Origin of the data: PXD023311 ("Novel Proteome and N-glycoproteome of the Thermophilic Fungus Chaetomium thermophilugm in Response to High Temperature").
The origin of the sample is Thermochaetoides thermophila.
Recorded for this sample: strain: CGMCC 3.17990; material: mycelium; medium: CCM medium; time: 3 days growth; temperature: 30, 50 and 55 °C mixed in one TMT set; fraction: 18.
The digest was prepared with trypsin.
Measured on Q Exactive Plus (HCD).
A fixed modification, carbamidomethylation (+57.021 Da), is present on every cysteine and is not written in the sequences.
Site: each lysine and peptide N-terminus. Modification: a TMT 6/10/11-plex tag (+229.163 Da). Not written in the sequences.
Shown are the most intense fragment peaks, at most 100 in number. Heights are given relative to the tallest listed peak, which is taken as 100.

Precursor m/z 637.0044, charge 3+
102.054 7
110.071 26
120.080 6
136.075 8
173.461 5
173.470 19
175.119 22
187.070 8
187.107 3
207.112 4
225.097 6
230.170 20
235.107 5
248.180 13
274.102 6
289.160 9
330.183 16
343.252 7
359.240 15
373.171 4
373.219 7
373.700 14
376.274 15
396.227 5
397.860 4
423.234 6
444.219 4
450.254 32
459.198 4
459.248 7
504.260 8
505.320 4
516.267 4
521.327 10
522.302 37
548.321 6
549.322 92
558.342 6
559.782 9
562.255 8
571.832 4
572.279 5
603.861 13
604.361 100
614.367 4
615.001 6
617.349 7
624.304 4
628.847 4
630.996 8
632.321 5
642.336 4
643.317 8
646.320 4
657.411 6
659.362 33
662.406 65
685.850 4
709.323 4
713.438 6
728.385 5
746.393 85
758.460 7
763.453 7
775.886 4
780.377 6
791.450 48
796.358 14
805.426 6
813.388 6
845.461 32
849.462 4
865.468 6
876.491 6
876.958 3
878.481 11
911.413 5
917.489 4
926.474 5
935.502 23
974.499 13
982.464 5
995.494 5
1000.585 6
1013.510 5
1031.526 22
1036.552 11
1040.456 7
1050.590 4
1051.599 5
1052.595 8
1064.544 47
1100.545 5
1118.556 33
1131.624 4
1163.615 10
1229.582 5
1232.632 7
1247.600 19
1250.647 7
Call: GYVIESGEVSHYALR (99%)
Monoisotopic mass: 1907.9944 Da
Bonds covered: 12 of 14
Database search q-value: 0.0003
Precursor neutral mass: 1907.991 Da
Residues whose order the peaks leave open: G1-Y2, A13-L14
Fragment assignments:
m/z 549.32: b3
m/z 746.39: y6
m/z 662.41: b4
m/z 791.45: b5
m/z 1064.54: b8
m/z 522.30: y4
m/z 1118.56: y10
m/z 659.36: y5
m/z 845.46: y7
m/z 450.25: b2
m/z 110.07: Imm-H
m/z 935.50: b7
m/z 175.12: y1
m/z 1031.53: y9
m/z 230.17: whole tag
m/z 1247.60: y11
m/z 330.18: y5^2+
m/z 359.24: y3
m/z 373.70: y6^2+
m/z 974.50: y8
m/z 1036.55: a8
m/z 878.48: b6
m/z 521.33: a3
m/z 1163.62: b9
m/z 559.78: y10^2+
m/z 136.08: Imm-Y
m/z 187.07: int GE
m/z 631.00: prec-H2O^3+
m/z 1250.65: b10
m/z 763.45: a5
m/z 102.05: Imm-E
m/z 1232.63: b10-H2O
m/z 274.10: int ESG
m/z 225.10: int SH
m/z 423.23: y7^2+
m/z 728.39: y6-H2O
m/z 235.11: int YA
m/z 1013.51: y9-H2O
m/z 1229.58: y11-H2O
m/z 1100.55: y10-H2O
m/z 624.30: y11^2+
m/z 516.27: y9^2+
m/z 207.11: int YA-CO
m/z 775.89: b12^2+
m/z 459.20: int SHYA
m/z 917.49: b7-H2O
m/z 642.34: y5-NH3
m/z 373.17: int SGEV
m/z 187.11: int VS
Likely interfering peptide: AGSIVTIEMHAQPGDR/3 at m/z 637.67, with y4 444.22, b4 558.34, y5 572.28, y6 643.32, b5 657.41, b6 758.46, y7 780.38, y8 911.41, b8 1000.59, y9 1040.46, b9 1131.62